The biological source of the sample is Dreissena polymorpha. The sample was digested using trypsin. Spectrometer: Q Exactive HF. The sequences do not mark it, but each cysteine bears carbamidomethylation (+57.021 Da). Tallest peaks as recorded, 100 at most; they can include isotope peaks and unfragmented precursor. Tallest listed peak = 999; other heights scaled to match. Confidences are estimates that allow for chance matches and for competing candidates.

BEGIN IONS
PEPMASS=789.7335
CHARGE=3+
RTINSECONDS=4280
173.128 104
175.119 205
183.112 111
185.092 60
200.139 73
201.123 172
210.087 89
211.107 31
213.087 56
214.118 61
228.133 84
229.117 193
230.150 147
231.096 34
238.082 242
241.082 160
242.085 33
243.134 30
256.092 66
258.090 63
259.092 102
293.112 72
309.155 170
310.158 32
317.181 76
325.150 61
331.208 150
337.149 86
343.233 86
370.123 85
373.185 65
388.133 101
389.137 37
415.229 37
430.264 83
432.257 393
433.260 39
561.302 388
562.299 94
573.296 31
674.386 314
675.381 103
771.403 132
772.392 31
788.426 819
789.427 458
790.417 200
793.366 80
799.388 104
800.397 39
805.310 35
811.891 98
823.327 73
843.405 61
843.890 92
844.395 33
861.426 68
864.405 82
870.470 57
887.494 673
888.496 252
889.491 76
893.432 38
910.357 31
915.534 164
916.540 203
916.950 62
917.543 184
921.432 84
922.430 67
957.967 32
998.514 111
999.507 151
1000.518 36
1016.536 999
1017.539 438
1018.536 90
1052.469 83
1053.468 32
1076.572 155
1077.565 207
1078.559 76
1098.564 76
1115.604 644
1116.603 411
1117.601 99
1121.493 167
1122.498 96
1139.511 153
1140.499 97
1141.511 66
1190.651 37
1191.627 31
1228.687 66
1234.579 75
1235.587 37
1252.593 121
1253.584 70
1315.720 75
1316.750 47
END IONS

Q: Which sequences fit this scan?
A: TKSPSYEAGMSIVEVNLETGVR
Probability: 0.99

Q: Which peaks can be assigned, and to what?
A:
1016.536  y9
887.494  y8
1115.604  y10
1017.539  y9 isotope
1116.603  y10 isotope
432.257  y4
561.302  y5
674.386  y6
888.496  y8 isotope
175.119  y1
229.117  int. VE
201.123  int. SI
1121.493  b11-H2O
1139.511  b11
999.507  y9-NH3
331.208  y3
230.150  b2
771.403  y7-NH3
1252.593  b12
183.112  int. SI-H2O
998.514  y9-H2O
173.128  int. SI-CO
1117.601  y10 2nd isotope
1122.498  b11-H2O isotope
1018.536  y9 2nd isotope
921.432  b9
228.133  int. NL
1052.469  b10
864.405  b8
793.366  b7
317.181  b3
1098.564  y10-NH3
1234.579  b12-H2O
1315.720  y12
200.139  int. NL-CO
293.112  int. YE
922.430  b9 isotope
1228.687  y11
214.118  int. VN
185.092  int. SP
870.470  y8-NH3
213.087  int. ET-H2O
433.260  y4 isotope
893.432  a9
1235.587  b12-H2O isotope
415.229  y4-NH3
1000.518  y9-NH3 isotope
231.096  int. ET
1053.468  b10 isotope
211.107  int. VE-H2O
243.134  int. LE

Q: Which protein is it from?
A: NTR domain-containing protein (DPMN_172131, A0A9D4E2J1), residues 1459 to 1480.

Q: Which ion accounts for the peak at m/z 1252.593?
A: m/z 1252.593: b12, the first 12 residues (TKSPSYEAGMSI), charge 1+.